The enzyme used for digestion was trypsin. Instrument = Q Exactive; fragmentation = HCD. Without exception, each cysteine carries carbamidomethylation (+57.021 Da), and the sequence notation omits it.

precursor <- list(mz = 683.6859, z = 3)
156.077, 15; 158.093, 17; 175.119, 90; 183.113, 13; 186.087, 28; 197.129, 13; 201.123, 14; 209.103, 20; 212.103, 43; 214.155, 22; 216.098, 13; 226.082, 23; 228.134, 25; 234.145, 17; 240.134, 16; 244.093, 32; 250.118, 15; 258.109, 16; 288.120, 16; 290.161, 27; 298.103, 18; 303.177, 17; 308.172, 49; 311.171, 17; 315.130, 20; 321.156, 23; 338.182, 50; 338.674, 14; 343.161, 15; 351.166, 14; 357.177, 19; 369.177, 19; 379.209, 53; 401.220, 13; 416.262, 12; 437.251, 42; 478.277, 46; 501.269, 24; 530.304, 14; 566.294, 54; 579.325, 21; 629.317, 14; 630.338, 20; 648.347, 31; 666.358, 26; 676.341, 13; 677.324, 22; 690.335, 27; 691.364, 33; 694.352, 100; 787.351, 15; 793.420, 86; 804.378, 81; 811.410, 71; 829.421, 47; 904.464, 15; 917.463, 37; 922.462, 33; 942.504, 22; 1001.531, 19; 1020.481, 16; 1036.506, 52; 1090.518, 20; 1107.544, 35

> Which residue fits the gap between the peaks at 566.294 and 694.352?
The spacing of 128.058 matches glutamine (Q), whose residue mass is 128.059.

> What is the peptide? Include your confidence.
* GIHAVTSYIANEVQEVYR, 99%

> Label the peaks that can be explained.
mz,ion
175.119,y1
338.182,y2
437.251,y3
566.294,y4
694.352,y5
793.420,y6
922.462,y7
1036.506,y8
1107.544,y9
308.172,b3
379.209,b4
478.277,b5
579.325,b6
666.358,b7
829.421,b8
942.504,b9
158.093,y1-NH3
321.156,y2-NH3
676.341,y5-H2O
677.324,y5-NH3
338.674,y5-H2O 2+
1090.518,y9-NH3
648.347,b7-H2O
811.410,b8-H2O
183.113,int. VT-H2O
186.087,int. AN
201.123,int. VT
209.103,int. HA
216.098,int. NE-CO
226.082,int. NE-H2O
228.134,int. VQ
244.093,int. NE
258.109,int. QE
315.130,int. ANE
343.161,int. NEV
357.177,int. EVQ

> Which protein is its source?
DNA-directed RNA polymerase subunit beta' (rpoC, A0A191W0Z3), residues 1224 to 1241.

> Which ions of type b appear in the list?
b3, b4, b5, b6, b7, b8 and b9.